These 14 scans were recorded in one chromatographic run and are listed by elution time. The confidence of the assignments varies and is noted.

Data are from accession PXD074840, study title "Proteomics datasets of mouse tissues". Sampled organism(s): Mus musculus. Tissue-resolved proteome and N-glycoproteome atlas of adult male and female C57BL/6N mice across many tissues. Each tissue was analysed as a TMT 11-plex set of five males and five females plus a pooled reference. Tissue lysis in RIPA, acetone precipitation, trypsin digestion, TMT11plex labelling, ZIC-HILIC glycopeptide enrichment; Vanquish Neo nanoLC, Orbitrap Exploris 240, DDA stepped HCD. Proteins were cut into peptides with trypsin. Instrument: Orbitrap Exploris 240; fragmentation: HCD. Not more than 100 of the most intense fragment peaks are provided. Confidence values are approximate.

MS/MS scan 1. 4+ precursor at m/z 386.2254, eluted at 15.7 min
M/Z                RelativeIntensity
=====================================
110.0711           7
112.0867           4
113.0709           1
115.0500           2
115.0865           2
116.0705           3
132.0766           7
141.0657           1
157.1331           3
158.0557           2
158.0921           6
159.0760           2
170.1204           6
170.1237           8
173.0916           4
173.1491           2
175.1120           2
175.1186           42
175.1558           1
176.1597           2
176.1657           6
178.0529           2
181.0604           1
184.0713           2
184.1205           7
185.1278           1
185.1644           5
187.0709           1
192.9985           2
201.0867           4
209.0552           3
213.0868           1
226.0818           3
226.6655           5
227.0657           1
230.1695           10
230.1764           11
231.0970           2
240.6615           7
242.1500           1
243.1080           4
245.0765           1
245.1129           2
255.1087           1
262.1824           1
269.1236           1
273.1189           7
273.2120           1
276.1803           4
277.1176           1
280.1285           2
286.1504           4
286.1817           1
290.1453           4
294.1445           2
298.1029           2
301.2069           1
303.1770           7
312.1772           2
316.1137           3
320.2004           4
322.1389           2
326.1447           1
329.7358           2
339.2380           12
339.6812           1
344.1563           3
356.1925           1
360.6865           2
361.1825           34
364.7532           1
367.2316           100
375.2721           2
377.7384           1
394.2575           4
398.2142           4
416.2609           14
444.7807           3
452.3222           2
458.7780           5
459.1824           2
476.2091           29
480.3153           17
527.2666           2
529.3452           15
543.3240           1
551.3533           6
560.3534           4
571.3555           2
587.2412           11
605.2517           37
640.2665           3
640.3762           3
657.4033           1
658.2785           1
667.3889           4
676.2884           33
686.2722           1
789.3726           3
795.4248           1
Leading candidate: (tmt)-K(tmt)AEEVSQHR (confidence 55%)
Observed mass: 1540.872 Da
What each peak is: immonium H = 110.07; immonium R-NH3 = 112.09; y1-NH3 = 158.09; y1 = 175.12; cleaved tag = 230.17; y2 = 312.18; b2++ = 329.74; b3++ = 394.26; b4++ = 458.78; y4 = 527.27

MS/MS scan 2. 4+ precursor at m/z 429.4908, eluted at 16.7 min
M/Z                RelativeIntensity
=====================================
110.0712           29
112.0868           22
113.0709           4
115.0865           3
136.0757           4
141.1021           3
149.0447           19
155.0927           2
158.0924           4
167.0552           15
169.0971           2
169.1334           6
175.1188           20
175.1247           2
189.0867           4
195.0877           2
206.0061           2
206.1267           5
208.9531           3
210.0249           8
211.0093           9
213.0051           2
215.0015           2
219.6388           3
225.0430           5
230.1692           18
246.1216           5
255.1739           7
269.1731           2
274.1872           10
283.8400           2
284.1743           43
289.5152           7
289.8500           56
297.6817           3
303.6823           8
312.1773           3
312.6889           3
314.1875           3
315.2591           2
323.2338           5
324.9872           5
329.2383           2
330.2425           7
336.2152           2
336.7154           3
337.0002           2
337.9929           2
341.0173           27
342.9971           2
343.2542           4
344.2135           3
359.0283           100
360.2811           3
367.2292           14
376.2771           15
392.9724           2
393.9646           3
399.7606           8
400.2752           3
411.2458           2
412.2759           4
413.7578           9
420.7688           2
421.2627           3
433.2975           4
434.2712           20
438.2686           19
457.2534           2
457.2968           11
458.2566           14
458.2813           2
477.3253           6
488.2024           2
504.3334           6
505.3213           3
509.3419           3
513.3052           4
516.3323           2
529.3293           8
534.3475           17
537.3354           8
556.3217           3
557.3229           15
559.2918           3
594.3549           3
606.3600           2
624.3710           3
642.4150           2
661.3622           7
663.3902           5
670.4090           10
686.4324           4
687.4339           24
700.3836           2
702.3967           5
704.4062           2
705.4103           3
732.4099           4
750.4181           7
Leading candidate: (tmt)-HARMEAEREK(tmt) (confidence 35%)
Observed mass: 1713.934 Da
What each peak is: immonium H = 110.07; immonium R-NH3 = 112.09; b2++ = 219.64; cleaved tag = 230.17; b1 = 367.23; y1 = 376.28; b2 = 438.27; y2 = 505.32

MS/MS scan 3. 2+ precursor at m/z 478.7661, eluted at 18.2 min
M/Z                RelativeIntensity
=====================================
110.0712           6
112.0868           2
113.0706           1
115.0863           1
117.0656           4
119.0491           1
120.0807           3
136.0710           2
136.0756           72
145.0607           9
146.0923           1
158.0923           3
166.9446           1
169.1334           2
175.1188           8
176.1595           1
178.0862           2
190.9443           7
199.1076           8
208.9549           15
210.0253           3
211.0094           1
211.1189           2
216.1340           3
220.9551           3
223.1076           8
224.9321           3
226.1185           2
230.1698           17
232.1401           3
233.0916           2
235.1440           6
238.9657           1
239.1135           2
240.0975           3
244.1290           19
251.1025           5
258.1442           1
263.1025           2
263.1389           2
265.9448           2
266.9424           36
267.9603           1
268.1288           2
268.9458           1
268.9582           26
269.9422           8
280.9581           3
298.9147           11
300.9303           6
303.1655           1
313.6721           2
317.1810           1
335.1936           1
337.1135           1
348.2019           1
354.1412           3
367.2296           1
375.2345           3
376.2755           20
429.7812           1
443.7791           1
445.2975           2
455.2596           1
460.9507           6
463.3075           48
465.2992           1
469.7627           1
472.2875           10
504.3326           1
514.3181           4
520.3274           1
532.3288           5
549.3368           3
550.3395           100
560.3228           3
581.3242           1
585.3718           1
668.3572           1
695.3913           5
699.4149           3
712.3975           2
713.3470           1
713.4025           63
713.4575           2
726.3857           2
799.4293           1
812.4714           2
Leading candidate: (ac)-SGRAAPLSR (confidence 30%)
Observed mass: 955.518 Da
What each peak is: immonium R-NH3 = 112.09; y1-NH3 = 158.09; y1 = 175.12; y3 = 375.23; y4-NH3 = 455.26; p-H2O++ = 469.76; y4 = 472.29

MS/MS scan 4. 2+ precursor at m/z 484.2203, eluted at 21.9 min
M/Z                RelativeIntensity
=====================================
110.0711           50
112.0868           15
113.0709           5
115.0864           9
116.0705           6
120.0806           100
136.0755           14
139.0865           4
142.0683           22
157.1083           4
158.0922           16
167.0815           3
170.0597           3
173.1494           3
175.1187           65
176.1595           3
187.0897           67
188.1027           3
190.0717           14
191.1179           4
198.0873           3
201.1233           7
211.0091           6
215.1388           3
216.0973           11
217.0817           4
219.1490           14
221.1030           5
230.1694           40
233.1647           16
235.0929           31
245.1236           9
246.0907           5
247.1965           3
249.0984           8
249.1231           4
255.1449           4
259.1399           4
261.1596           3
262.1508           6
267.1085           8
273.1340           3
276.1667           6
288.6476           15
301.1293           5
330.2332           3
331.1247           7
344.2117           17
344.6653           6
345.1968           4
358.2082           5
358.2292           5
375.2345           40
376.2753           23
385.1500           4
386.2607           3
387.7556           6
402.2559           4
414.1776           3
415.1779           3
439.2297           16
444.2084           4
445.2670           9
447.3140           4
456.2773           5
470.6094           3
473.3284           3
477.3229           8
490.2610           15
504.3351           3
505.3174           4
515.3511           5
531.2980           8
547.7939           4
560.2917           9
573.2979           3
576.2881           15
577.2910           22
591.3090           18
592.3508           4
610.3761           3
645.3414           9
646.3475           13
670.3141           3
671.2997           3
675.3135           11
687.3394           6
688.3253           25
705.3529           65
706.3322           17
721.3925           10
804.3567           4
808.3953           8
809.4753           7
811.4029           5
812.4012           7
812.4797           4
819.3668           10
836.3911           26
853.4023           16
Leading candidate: no peptide assigned
Observed mass: 966.426 Da

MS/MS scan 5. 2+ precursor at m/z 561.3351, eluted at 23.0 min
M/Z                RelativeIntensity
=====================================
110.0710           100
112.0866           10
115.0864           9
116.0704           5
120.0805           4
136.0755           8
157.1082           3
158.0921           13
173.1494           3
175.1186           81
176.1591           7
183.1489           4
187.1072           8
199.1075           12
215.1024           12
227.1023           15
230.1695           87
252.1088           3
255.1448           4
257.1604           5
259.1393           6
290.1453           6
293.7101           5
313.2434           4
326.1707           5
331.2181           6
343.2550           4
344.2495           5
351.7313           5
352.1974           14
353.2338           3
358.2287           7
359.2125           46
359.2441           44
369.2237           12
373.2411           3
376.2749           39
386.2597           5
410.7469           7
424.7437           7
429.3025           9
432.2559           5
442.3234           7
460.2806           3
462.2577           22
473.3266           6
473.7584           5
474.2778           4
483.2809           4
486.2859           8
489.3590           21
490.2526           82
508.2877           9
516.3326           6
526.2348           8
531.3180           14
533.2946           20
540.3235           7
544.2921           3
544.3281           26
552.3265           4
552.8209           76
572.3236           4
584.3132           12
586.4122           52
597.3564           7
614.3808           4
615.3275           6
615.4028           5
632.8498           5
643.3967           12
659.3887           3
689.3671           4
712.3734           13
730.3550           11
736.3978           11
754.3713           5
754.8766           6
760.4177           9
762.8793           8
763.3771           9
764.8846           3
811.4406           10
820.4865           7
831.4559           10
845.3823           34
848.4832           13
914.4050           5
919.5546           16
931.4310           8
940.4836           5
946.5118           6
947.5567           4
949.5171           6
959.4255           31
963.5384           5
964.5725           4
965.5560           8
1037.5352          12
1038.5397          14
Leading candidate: no confident match
Observed mass: 1120.656 Da

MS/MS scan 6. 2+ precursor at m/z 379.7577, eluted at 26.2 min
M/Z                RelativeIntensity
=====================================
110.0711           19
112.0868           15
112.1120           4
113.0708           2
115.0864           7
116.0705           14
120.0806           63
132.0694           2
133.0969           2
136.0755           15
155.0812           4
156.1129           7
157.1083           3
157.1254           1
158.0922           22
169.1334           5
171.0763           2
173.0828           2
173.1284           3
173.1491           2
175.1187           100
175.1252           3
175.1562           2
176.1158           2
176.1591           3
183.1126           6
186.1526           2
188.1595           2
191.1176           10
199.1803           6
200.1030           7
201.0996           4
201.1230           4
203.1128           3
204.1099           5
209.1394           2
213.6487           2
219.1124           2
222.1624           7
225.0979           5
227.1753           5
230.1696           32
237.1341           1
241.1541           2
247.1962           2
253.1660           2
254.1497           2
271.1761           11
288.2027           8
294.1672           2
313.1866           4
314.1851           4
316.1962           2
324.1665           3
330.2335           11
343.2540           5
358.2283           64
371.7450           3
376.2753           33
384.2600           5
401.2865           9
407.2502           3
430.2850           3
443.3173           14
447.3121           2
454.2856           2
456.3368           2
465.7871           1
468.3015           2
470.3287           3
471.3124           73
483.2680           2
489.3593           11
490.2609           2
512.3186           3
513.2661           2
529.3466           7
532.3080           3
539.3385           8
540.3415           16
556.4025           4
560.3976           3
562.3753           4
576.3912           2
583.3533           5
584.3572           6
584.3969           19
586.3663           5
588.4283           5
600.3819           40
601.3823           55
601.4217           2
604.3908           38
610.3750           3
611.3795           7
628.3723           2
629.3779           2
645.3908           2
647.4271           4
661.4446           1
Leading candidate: no reliable match
Observed mass: 757.501 Da

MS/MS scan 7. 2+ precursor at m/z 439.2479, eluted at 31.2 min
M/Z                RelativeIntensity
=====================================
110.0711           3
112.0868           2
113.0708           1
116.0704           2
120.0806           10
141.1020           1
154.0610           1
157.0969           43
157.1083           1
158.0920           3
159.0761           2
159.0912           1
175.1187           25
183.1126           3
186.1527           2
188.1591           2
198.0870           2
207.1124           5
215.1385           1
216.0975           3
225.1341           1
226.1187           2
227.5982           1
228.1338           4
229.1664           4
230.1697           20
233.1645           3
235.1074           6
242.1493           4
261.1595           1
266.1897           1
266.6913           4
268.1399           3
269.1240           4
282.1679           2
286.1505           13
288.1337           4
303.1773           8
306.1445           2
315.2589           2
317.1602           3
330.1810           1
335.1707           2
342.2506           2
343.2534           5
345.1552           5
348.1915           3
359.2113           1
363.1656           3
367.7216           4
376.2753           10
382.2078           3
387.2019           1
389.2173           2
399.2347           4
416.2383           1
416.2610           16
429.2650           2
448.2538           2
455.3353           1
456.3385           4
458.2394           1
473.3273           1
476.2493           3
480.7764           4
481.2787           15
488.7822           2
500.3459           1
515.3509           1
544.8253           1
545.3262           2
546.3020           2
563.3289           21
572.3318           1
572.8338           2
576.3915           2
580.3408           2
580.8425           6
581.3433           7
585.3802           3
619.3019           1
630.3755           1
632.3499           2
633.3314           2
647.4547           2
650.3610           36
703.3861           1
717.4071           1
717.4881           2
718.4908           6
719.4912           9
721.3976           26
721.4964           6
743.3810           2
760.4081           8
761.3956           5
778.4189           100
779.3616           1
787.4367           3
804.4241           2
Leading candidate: none found
Observed mass: 876.481 Da

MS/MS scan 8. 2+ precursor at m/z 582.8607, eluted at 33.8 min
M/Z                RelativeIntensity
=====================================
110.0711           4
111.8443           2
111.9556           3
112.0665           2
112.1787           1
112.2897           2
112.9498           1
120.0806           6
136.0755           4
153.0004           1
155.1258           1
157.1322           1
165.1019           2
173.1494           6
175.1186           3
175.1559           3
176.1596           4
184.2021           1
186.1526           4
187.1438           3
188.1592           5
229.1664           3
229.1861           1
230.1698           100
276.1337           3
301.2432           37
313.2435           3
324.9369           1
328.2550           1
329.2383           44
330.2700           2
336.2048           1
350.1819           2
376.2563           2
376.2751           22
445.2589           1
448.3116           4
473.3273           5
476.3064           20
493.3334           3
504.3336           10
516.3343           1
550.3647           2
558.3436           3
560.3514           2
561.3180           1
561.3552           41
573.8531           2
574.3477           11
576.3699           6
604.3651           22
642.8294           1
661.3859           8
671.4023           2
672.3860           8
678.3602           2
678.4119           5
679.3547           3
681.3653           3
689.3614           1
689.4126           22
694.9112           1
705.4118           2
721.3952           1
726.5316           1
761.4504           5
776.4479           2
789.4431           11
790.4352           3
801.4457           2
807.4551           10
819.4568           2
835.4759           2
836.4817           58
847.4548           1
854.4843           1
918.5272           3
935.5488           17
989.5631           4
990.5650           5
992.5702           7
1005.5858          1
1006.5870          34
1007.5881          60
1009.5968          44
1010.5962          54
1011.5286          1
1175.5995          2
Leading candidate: no confident match
Observed mass: 1163.707 Da

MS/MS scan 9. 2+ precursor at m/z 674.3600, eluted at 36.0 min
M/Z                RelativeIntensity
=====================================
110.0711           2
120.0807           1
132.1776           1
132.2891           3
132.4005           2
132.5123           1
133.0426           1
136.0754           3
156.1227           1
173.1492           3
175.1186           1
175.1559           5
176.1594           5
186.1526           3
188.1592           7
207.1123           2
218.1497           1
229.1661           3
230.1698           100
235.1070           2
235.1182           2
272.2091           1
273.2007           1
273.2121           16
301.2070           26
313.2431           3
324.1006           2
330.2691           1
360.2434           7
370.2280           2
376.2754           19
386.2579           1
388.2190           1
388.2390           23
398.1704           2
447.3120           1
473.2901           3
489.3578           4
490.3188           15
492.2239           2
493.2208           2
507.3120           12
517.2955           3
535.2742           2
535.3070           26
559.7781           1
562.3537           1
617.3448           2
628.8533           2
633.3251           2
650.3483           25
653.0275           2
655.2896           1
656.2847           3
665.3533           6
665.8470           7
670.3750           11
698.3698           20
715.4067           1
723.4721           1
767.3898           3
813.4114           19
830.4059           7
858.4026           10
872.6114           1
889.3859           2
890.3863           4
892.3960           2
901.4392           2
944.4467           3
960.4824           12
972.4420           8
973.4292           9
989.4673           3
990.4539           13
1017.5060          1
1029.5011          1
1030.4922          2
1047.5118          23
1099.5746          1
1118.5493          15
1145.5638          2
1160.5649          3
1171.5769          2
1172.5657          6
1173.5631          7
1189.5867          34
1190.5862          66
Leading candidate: (tmt)-TGPEEDNK(tmt) (confidence 45%)
Observed mass: 1346.705 Da
What each peak is: cleaved tag = 230.17; a2 = 360.24; b2-H2O = 370.23; y1 = 376.28; b2 = 388.24; y2-NH3 = 473.29; y2 = 490.32; p-H2O++ = 665.35; p-NH3++ = 665.85; a6 = 830.41; b6 = 858.40; a7 = 944.45; y6 = 960.48; b7 = 972.44; y7 = 1017.51

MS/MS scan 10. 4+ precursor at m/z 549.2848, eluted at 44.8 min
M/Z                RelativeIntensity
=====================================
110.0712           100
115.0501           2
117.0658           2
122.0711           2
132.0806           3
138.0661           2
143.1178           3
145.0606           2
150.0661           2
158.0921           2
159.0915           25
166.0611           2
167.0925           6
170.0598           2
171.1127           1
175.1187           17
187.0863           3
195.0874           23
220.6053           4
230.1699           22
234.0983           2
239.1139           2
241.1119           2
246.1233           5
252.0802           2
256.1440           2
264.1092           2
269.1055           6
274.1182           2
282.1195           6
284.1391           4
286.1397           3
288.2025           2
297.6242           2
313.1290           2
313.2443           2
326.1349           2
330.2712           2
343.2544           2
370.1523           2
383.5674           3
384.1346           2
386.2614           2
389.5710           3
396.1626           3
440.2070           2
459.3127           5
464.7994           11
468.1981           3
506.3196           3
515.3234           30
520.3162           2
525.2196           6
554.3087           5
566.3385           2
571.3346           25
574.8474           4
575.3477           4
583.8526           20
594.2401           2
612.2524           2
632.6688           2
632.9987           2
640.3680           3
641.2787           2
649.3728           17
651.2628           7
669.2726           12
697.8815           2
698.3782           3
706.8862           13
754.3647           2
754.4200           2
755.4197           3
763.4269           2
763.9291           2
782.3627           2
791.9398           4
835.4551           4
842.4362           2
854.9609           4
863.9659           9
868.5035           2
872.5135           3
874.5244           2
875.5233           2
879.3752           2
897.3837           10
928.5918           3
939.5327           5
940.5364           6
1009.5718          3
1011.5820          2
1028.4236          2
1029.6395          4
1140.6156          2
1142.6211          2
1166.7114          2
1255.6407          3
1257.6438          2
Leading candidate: unassigned
Observed mass: 2193.110 Da

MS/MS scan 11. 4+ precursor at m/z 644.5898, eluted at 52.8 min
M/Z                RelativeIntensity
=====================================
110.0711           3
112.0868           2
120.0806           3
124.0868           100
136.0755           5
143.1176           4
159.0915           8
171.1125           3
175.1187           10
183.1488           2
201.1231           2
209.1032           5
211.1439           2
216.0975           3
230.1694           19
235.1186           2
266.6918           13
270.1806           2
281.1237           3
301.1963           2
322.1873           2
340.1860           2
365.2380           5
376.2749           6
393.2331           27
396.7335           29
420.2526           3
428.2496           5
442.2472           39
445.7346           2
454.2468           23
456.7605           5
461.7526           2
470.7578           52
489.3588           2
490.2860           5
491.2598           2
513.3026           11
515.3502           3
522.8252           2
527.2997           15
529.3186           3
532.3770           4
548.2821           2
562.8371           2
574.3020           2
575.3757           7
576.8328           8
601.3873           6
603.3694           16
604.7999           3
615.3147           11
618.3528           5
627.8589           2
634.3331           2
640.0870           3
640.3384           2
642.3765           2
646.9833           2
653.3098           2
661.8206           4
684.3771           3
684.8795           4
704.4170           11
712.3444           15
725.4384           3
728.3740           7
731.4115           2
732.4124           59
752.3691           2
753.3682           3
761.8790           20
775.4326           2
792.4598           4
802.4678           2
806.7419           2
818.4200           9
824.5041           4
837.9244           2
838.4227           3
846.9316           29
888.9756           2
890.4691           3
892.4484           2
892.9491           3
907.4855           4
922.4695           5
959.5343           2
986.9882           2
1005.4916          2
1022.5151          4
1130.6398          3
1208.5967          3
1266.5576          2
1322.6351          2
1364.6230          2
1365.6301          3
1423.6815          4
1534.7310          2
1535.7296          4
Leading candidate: not identified
Observed mass: 2574.330 Da

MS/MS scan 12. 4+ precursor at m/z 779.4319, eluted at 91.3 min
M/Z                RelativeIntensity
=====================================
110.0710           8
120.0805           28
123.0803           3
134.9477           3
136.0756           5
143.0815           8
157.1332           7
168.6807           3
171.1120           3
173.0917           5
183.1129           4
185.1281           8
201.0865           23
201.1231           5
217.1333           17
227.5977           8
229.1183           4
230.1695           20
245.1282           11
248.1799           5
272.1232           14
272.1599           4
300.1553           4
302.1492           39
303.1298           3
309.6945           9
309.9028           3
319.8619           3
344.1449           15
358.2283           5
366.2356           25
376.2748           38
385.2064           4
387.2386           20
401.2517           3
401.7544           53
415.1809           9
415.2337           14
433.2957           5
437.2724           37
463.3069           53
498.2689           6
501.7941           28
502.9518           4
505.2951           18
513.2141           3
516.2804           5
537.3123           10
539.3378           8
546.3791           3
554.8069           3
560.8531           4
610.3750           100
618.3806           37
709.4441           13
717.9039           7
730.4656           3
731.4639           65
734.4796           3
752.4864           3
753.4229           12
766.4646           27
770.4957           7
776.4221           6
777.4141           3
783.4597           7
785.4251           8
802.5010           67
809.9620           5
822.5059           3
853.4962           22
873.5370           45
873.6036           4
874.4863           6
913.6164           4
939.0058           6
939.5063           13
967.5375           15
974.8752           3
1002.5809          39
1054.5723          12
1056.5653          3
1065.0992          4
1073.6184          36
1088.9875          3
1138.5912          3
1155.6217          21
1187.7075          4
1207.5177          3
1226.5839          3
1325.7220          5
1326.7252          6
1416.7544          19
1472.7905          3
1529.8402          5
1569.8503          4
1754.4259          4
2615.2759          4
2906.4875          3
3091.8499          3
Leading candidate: (tmt)-TMSK(tmt)SDVLNALEEVIENPFYK(tmt) (confidence 90%)
Observed mass: 3113.698 Da
What each peak is: immonium F = 120.08; immonium Y = 136.08; cleaved tag = 230.17; y1 = 376.27; y2 = 539.34; b6++ = 554.81; b9++ = 717.90; b10++ = 753.42; y4 = 783.46; b11++ = 809.96; b12++ = 874.49; b13++ = 939.01; b13++ iso1 = 939.51

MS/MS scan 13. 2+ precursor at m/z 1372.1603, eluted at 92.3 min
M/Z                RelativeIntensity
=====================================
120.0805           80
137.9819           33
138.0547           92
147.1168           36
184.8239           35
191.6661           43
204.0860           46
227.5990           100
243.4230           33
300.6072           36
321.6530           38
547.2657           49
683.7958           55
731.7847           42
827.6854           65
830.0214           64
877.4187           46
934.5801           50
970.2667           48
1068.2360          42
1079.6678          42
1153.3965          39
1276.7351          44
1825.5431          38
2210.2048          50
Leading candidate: unknown
Observed mass: 2742.306 Da

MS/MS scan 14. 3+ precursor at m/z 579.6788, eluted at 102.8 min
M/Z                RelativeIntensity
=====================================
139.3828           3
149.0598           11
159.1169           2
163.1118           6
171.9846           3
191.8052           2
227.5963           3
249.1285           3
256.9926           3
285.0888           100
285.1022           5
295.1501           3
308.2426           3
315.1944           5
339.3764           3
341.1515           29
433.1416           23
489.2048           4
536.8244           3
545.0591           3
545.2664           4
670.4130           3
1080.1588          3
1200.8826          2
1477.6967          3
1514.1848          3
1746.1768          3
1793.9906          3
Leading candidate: unassigned
Observed mass: 1736.015 Da